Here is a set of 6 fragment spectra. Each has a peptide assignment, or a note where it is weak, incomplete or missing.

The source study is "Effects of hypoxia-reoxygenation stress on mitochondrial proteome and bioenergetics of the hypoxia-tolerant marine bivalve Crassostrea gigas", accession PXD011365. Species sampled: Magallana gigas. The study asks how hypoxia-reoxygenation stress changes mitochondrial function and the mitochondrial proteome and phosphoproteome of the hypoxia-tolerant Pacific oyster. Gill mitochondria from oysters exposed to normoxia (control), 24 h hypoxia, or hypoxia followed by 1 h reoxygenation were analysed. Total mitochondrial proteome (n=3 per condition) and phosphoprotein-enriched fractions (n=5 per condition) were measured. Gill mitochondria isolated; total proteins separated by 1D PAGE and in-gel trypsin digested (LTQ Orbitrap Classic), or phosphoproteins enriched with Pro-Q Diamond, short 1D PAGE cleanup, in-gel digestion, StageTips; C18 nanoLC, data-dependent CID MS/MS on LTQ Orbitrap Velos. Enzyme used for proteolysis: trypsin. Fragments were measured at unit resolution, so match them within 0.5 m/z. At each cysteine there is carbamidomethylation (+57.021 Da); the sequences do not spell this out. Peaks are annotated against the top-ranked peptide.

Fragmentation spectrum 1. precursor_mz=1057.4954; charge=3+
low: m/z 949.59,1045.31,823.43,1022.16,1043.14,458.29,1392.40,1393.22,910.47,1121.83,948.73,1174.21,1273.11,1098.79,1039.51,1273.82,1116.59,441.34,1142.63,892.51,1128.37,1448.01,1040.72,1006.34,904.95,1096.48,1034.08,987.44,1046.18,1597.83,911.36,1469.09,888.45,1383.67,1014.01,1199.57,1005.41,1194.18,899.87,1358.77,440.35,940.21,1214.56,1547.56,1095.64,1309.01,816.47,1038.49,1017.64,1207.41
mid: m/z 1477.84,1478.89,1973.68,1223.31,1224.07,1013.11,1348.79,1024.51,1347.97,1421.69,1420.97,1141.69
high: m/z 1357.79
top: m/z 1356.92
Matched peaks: 458.29 [b5] | 823.43 [y7] | 888.45 [b9] | 892.51 [y8-H2O] | 910.47 [y8] | 911.36 [y8 13C] | 1013.11 [y18^2+] | 1024.51 [y9] | 1141.69 [y21^2+] | 1174.21 [b23^2+] | 1223.31 [y22^2+] | 1273.82 [b13] | 1356.92 [y25^2+] | 1392.40 [y26^2+] | 1420.97 [y27^2+] | 1477.84 [y28^2+] | 1597.83 [y14]
Hits:
#1 SQNGAPAVYSAVKPSDSWTQANSPTGYEEK picked at isotope +1, 50%
#2 SQNGAPAVYSAVKPSDSWTQ(deam)ANSPTGYEEK, 35%

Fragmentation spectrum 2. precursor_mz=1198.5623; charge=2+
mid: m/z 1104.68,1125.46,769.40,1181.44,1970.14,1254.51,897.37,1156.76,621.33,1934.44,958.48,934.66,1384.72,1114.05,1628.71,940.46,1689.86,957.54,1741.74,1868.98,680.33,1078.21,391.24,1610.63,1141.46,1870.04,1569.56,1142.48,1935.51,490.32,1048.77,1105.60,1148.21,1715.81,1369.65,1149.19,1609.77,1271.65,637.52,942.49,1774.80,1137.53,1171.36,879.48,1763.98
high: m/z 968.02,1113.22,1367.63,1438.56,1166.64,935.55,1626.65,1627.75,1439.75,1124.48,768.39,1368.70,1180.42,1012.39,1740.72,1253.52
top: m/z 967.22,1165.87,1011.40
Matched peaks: 391.24 [y3] | 490.32 [y4] | 621.33 [y5] | 768.39 [y6] | 897.37 [y7] | 940.46 [b10-NH3] | 957.54 [b10] | 1011.40 [y8] | 1012.39 [y8 13C] | 1113.22 [y20^2+] | 1124.48 [y9] | 1253.52 [y10] | 1271.65 [b13] | 1367.63 [y11] | 1368.70 [y11 13C] | 1384.72 [b14] | 1438.56 [y12] | 1439.75 [y12 13C] | 1569.56 [y13] | 1609.77 [b16-H2O] | 1610.63 [b16-NH3] | 1626.65 [y14] | 1740.72 [y15] | 1741.74 [y15 13C] | 1774.80 [b17]
Hits:
#1 VAGEGLQNGMANEINEFMVDTR picked at isotope +1, 99%

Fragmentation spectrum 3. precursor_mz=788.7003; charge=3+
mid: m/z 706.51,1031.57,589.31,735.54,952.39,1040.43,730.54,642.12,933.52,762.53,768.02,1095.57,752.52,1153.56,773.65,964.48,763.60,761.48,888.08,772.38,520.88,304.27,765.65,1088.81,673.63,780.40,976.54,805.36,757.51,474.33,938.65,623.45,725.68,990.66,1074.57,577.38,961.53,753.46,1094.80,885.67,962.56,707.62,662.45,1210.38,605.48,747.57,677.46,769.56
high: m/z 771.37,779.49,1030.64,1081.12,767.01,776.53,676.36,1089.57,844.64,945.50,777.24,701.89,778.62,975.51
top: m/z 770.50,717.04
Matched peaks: 304.27 [y2] | 474.33 [y4] | 520.88 [b9^2+] | 577.38 [b10^2+] | 589.31 [y5] | 642.12 [b11^2+] | 662.45 [y11^2+] | 676.36 [y6] | 677.46 [y6 13C] | 706.51 [b12^2+] | 762.53 [y13^2+] | 805.36 [y7] | 844.64 [b14^2+] | 888.08 [b15^2+] | 945.50 [b16^2+] | 952.39 [y8] | 1030.64 [b18^2+] | 1040.43 [b9] | 1081.12 [y9] | 1153.56 [b10] | 1210.38 [y10]
Hits:
#1 YVHPLTEEAIEEM(ox)ESDGIER picked at isotope +1, 99%

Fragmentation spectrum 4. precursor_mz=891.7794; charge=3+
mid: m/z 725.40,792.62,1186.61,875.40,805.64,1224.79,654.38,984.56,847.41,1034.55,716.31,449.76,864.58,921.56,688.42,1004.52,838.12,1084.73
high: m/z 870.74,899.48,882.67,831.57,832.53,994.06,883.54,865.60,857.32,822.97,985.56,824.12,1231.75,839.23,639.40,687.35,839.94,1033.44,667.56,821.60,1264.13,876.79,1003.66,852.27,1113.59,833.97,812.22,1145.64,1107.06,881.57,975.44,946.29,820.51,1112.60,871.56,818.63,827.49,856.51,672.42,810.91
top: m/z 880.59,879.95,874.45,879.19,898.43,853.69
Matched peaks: 639.40 [y18^3+] | 667.56 [b12^2+] | 812.22 [y8] | 831.57 [b15^2+] | 874.45 [b8] | 875.40 [b8 13C] | 975.44 [a9] | 1113.59 [b21^2+] | 1264.13 [b24^2+]
Hits:
#1 LNSDSNQN(deam)EKTTSIQLSLPPGAETK, 15%
#2 LN(deam)SDSNQNEKTTSIQLSLPPGAETK, 15%
#3 LNSDSN(deam)QNEKTTSIQLSLPPGAETK, 10%
#4 LNSDSNQ(deam)NEKTTSIQLSLPPGAETK, 5%

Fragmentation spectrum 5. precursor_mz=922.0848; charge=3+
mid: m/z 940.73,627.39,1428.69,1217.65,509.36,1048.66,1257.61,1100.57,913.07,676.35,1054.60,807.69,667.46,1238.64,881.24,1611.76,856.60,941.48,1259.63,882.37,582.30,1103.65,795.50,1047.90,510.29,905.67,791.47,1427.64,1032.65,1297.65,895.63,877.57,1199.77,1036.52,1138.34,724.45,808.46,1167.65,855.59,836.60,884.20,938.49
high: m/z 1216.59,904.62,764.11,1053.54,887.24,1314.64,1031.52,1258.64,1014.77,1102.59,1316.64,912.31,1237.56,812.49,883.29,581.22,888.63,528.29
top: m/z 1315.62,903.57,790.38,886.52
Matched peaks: 764.11 [y13^2+] | 883.29 [b7] | 884.20 [b7 13C] | 912.31 [y16^2+] | 938.49 [y7] | 1014.77 [y18^2+] | 1138.34 [b10] | 1237.56 [b11] | 1238.64 [b11 13C] | 1257.61 [y10] | 1297.65 [y11-NH3] | 1314.64 [y11]
Hits:
#1 YEACLVFGPTVPDGYGVCYNPQEK picked at isotope +1, 70%
#2 YEACLVFGPTVPDGYGVCYN(deam)PQEK, 5%

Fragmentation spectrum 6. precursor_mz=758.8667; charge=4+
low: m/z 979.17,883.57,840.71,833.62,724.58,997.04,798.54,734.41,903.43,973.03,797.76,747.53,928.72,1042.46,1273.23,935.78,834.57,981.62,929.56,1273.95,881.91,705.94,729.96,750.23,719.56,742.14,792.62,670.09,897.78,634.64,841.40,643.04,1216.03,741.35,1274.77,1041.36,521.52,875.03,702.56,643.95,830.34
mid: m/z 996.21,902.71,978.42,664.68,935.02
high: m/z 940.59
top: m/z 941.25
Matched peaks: 724.58 [y12^2+] | 747.53 [y6] | 797.76 [y13^2+] | 833.62 [y14^2+] | 840.71 [y21^3+] | 902.71 [y23^3+] | 940.59 [b16^2+] | 941.25 [y24^3+] | 978.42 [y25^3+] | 996.21 [y17^2+] | 1042.46 [b9]
Hits:
#1 VLN(deam)GEYDHIPEVAFYMVGHIEEVDQK, 80%